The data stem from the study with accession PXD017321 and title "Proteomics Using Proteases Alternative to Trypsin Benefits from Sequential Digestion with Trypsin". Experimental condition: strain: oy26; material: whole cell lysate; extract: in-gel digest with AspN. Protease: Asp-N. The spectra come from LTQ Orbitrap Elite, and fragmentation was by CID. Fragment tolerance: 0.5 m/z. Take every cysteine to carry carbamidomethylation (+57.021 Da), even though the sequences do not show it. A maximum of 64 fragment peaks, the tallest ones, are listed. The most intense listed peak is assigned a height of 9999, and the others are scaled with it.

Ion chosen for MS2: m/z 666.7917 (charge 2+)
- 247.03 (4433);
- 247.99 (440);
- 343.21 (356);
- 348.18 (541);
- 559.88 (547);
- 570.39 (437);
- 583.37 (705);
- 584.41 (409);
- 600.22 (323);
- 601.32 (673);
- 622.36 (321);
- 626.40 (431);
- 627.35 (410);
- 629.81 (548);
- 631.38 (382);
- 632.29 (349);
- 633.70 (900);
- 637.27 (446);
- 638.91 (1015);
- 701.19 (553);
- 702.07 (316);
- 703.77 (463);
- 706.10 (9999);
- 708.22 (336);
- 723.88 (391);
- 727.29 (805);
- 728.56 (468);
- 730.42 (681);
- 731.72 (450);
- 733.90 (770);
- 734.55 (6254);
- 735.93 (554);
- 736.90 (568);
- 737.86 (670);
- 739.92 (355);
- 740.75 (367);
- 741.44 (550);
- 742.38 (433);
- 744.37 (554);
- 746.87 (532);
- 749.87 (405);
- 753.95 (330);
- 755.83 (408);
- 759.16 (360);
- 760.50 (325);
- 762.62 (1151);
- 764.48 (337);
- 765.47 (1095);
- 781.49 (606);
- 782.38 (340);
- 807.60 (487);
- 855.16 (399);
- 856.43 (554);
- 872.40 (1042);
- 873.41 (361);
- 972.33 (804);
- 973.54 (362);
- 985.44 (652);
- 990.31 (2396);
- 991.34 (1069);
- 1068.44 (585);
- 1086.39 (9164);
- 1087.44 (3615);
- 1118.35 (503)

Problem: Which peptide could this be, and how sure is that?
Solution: DVKPWDDETPM [0.99]

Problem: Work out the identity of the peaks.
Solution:
ion	m/z
y2	247.03
b3	343.21
y3	348.18
b5	626.40
b6	741.44
b7	856.43
y8-18	972.33
b8	985.44
y8	990.31
y8 isotope	991.34
b9-18	1068.44
b9	1086.39
b9 isotope	1087.44
y9	1118.35

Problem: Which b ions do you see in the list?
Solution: b3, b5, b6, b7, b8 and b9.

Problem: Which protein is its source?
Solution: Elongation factor 1-beta (tef5, O74173), residues 134 to 144.

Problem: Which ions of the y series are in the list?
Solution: y2, y3, y8 and y9.

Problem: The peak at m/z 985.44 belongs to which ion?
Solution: m/z: 985.44 | Ion: b8 | Description: the first 8 residues (DVKPWDDE), charge 1+